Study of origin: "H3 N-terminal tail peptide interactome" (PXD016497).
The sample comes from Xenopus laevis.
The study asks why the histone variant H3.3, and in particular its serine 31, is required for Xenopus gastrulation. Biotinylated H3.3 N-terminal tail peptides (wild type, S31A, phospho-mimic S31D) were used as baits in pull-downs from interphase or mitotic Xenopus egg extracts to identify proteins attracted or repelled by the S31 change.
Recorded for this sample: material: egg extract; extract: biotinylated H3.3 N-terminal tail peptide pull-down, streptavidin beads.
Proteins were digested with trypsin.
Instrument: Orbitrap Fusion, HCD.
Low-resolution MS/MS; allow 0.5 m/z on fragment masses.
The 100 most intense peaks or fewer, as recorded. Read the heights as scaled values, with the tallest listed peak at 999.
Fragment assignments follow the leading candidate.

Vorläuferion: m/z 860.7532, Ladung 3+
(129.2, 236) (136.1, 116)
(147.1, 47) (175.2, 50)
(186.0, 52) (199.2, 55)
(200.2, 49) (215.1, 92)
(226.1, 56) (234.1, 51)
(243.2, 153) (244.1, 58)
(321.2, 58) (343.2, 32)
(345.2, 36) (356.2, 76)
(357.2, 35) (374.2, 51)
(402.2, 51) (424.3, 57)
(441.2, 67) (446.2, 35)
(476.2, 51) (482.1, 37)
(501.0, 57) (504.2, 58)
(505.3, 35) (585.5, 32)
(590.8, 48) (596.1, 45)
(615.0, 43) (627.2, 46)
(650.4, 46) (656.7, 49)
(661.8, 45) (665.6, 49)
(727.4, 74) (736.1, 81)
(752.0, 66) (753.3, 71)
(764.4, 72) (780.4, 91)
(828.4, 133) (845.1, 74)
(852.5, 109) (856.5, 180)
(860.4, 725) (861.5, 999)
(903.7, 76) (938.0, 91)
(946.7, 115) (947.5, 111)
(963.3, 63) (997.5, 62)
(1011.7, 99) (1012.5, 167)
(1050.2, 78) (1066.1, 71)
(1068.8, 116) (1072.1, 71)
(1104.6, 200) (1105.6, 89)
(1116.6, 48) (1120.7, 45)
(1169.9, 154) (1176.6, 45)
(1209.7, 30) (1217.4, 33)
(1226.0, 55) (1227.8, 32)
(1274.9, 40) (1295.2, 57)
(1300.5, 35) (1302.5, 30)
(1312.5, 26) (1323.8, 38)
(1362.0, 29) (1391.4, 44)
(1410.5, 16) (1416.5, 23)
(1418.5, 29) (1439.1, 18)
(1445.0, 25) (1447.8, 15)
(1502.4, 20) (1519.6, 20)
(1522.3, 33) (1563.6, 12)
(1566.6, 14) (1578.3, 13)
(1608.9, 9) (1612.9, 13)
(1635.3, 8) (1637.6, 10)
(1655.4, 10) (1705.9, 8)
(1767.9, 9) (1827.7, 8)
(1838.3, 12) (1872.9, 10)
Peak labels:
* 147.1 = y1
* 504.2 = y4
* 963.3 = y8
* 1050.2 = y9
* 946.7 = y17++
* 1068.8 = y19++
* 1169.9 = y21++
* 780.4 = y21+++
* 1226.0 = y22++
* 243.2 = b2
* 374.2 = b3
* 1116.6 = b10
* 938.0 = b17++
* 129.2 = y1-H2O
* 1447.8 = y13-NH3
* 356.2 = b3-H2O
* 215.1 = a2
Peptide: ELMALMSALRDGELSEQSDSNRK
Reliability: 0.99
Also possible: -
Modifications: none
Calculated monoisotopic mass: 2579.2320 Da
Cleavages seen: 11 of 22
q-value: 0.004
Precursor neutral mass: 2579.238 Da